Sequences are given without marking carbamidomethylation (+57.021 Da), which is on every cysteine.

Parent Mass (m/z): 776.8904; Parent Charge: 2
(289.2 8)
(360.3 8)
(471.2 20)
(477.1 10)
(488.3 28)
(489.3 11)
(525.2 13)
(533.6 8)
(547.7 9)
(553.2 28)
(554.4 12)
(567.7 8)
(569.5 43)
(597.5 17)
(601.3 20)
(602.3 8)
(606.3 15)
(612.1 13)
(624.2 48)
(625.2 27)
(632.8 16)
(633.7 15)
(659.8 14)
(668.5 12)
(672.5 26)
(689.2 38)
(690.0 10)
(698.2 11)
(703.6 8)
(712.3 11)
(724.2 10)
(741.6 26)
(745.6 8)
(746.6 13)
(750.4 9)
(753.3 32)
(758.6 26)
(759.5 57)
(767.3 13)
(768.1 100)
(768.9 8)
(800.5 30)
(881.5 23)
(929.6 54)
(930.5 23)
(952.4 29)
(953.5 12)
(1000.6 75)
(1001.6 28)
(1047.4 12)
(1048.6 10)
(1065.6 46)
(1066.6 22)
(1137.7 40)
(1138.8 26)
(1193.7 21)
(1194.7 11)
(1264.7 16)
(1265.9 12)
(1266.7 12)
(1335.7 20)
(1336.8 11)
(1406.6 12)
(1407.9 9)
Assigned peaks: y(3) +AAK = 289.2; y(4) +A = 360.3; y(5) +Q = 488.3; y(6) +I = 601.3; y(7) +A = 672.5; y(8) +Q = 800.5; y(9) +E = 929.6; y(10) +A = 1000.6; y(11) +H = 1137.7; y(11)²⁺ = 569.5; y(12) +E = 1266.7; y(13)²⁺ +Q = 698.2; y(14)²⁺ +S = 741.6; b(5) = 553.2; b(6) +A = 624.2; b(7) +E = 753.3; b(8) +Q = 881.5; b(9) +A = 952.4; b(10) +I = 1065.6; b(11) +Q = 1193.7; b(12) +A = 1264.7; b(12)²⁺ = 632.8; b(13) +A = 1335.7; b(13)²⁺ = 668.5; b(14) +A = 1406.6; b(6)-H2O = 606.3; prec-H2O²⁺ = 768.1; y(5)+i = 489.3; b(5)+i = 554.4; y(6)+i = 602.3; y(9)+i = 930.5; b(9)+i = 953.5; y(10)+i = 1001.6; b(10)+i = 1066.6; y(11)+i = 1138.8; b(11)+i = 1194.7; b(12)+i = 1265.9; b(13)+i = 1336.8
Interpretation: ASQEHAEQAIQAAAK
Match confidence: 99%
Modifications: none | Formula: C64H105N21O24 | Calculated mass: 1551.7641 Da | Share of listed intensity explained: 71% | From protein: 1-pyrroline-5-carboxylate dehydrogenase 2 (putC, P94391) | Protein positions: 70-84 | Observed mass: 1551.766 Da

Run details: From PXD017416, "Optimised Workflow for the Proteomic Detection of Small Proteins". Organism: Bacillus subtilis subsp. subtilis str. 168. Conditions of this sample: strain: 168 trp+; material: cells (intracellular proteins); extract: Lys-C digest; method: LTQ Orbitrap Elite, CID. Peptides were fragmented with CID. Fragment m/z values are accurate only to about 0.5.